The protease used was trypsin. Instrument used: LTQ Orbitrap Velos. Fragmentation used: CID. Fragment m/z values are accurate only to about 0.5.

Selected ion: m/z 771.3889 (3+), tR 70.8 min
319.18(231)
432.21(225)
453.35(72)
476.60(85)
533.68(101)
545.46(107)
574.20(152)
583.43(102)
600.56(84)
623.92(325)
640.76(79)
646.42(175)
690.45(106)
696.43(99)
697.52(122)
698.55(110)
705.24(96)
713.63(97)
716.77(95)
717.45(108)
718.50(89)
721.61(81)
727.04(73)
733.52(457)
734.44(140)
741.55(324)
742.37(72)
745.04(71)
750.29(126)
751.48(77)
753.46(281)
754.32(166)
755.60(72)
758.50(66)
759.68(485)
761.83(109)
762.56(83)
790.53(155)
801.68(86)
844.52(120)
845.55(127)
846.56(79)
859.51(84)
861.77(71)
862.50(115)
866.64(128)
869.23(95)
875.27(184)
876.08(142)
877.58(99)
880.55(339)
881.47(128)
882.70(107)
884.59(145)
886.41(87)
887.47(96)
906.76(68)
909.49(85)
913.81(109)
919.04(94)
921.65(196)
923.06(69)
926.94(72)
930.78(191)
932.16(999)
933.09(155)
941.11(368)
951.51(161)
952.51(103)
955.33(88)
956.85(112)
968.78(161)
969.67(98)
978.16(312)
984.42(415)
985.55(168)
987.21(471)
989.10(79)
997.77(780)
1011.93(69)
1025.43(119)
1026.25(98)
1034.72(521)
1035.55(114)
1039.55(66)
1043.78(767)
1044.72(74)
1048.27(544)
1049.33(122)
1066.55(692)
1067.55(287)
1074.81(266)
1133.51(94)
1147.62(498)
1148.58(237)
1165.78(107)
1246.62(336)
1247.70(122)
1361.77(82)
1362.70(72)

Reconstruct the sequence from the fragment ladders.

The precursor's neutral mass is 2311.145 Da, given m/z 771.3889 and charge 3+.

y series, read from the C-terminus, beginning at water plus a proton (19.018):
y 319.18: +300.16 = possibly H + Y, or N + W
y 432.21: +113.03 = L/I
y 545.46: +113.25 = L/I
y 646.42: +100.96 = T
y 733.52: +87.10 = S
y 880.55: +147.03 = tentatively F, or M(+15.99)
y 951.51: +70.96 = A
y 1066.55: +115.04 = D
y 1165.78: +99.23 = V
Remaining mass between the last y ion and MH+: 1146.37 = an unassigned stretch

The b series is read from the N-terminus and starts from a proton (1.007):
b 453.35: +452.34 = an unassigned stretch
b 984.42: +531.07 = an unassigned stretch
b 1147.62: +163.20 = Y
b 1246.62: +99.00 = V
b 1361.77: +115.15 = D

These steps get as far as <452.34><531.07>YVDA<147.03>STLL<300.16>, leaving the gaps open. L = Leu or Ile.

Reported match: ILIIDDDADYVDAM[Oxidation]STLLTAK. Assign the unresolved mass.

The gap of 452.34 is ILII, calculated 452.336.
The gap of 531.07 is DDDAD, calculated 531.145.
The gap of 147.03 is M[Oxidation], calculated 147.035.
The gap of 300.16 is TAK, calculated 300.180.
The whole peptide comes to 2311.150 Da, against 2311.145 measured.

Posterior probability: 0.99
Interpreted peaks:
b17-H2O++: 932.16
b18++: 997.77
y19++: 1043.78
y10+: 1066.55
b19++: 1048.27
b10+: 1147.62
y18++: 987.21
y7+: 733.52
b9+: 984.42
b17++: 941.11
y8+: 880.55
b11+: 1246.62
b11++: 623.92
y10+ M+1: 1067.55
b10+ M+1: 1148.58
y3+: 319.18
y4+: 432.21
y17++: 930.78
y6+: 646.42
b9+ M+1: 985.55
y9+: 951.51
b14++: 790.53
b16++: 884.59
y7+ M+1: 734.44
y8+ M+1: 881.47
b11+ M+1: 1247.70
y8-H2O+: 862.50
y5+: 545.46
y11+: 1165.78
y9+ M+1: 952.51
y11++: 583.43
y10++: 533.68
b13++: 716.77
b12+: 1361.77
b12+ M+1: 1362.70
b4+: 453.35